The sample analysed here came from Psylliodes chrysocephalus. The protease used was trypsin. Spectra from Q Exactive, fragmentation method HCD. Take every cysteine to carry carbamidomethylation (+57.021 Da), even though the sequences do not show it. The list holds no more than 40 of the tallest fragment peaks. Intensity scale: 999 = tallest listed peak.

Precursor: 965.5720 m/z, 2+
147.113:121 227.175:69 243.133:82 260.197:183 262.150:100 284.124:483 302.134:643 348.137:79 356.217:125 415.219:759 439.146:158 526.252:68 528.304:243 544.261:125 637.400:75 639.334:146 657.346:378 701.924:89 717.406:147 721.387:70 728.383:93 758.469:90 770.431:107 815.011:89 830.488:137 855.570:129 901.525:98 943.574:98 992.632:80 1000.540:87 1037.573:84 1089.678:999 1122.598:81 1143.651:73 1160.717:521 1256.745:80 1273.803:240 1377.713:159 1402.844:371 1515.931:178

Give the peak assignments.
147.113 (y(1)), 260.197 (y(2)), 855.570 (y(8)), 992.632 (y(9)), 1089.678 (y(10)), 1160.717 (y(11)), 1273.803 (y(12)), 637.400 (y(12)++), 1402.844 (y(13)), 701.924 (y(13)++), 1515.931 (y(14)), 758.469 (y(14)++), 815.011 (y(15)++), 302.134 (b(3)), 415.219 (b(4)), 528.304 (b(5)), 657.346 (b(6)), 770.431 (b(7)), 284.124 (b(3)-H2O), 639.334 (b(6)-H2O), 227.175 (int. LI), 243.133 (int. IE), 356.217 (int. LIE)

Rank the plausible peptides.
#1 DSVLIEIAPHGLLQAILK, probability 0.99

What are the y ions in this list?
y1, y2, y8, y9, y10, y11, y12, y13, y14 and y15.

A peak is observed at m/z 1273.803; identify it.
m/z 1273.803 is identified as y(12), representing the last 12 residues (IAPHGLLQAILK), charge 1+.

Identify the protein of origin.
Uncharacterized protein (PSYICH_LOCUS14928, A0A9P0GMS7), residues 750 to 767.

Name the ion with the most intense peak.
The ion y(10) gives the peak at m/z 1089.678; it corresponds to the last 10 residues (PHGLLQAILK), charge 1+.